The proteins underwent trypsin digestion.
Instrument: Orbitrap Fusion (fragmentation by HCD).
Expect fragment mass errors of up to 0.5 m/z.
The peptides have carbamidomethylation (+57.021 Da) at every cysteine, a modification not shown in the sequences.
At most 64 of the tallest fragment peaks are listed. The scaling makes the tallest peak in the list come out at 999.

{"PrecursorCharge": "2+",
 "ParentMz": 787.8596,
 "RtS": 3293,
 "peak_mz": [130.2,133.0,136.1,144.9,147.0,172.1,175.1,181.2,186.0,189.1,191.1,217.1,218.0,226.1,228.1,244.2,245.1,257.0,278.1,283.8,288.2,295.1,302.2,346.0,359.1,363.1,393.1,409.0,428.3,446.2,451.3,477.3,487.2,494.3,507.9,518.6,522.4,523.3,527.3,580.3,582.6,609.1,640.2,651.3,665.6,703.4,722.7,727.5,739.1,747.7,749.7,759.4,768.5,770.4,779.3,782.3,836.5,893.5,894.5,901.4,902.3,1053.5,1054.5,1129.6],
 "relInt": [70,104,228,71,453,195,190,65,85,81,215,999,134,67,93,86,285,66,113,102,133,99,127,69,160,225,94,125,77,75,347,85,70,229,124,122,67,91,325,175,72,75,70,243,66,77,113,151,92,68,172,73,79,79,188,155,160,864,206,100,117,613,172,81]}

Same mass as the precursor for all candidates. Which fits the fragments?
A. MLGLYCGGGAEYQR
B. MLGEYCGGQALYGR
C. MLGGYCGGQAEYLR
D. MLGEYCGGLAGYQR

The answer is C, MLGGYCGGQAEYLR. Number of matched b and y ions: 6 for A, 6 for B, 18 for C and 6 for D.

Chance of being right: 99%
Fragment matches:
175.1: y1+
288.2: y2+
451.3: y3+
580.3: y4+
651.3: y5+
836.5: y7+
893.5: y8+
1053.5: y9+
527.3: y9++
245.1: b2+
302.2: b3+
359.1: b4+
522.4: b5+
217.1: a2+
494.3: a5+
136.1: imm Y
894.5: y8+ isotope
1054.5: y9+ isotope